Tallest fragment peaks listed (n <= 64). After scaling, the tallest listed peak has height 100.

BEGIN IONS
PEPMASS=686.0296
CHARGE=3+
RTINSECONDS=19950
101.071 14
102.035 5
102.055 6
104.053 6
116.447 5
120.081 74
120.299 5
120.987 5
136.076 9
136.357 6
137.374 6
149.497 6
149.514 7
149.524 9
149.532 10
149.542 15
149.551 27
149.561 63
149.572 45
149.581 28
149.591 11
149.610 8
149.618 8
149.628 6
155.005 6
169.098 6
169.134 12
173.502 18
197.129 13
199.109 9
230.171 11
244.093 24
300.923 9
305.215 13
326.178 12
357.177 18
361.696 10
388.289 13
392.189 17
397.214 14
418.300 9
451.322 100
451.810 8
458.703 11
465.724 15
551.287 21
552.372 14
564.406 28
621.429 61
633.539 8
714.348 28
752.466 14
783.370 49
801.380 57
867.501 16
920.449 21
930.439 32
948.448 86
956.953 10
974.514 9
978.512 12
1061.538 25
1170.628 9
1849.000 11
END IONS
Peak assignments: 451.322: y1 +K[TMTpro], 564.406: y2 +L, 621.429: y3 +G, 752.466: y4 +M, 867.501: y5 +D, 551.287: b2 +[TMTpro]-DM, 714.348: b3 +Y, 801.380: b4 +S, 948.448: b5 +F, 1061.538: b6 +L, 783.370: b4-H2O, 930.439: b5-H2O, 920.449: a5, 244.093: internal QD, 357.177: internal LQD, 101.071: immonium Q, 104.053: immonium M, 120.081: immonium F, 136.076: immonium Y, 305.215: tag ion
Top candidate: [TMTpro]-DMYSFLQDMGLK[TMTpro]
Match confidence: 99%
Elemental formula: C80[13C]14H148N16[15N]4O26S2 | Error: +0.2 ppm | Matched intensity: 56% | Cleavages seen: 10 of 11 | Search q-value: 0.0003 | Protein's organism: Bos taurus | Precursor neutral mass: 2055.067 Da | Order not shown by the fragments: D1-M2

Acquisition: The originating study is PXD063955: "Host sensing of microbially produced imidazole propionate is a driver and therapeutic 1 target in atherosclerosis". Taxon: Mus musculus. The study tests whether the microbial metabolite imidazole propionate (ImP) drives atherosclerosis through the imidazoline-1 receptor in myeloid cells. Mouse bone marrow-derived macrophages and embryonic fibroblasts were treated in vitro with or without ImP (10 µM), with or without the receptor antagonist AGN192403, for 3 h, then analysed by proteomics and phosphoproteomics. Digestion of the proteins employed trypsin. The mass spectrometer used was Orbitrap Fusion, with HCD as the fragmentation method.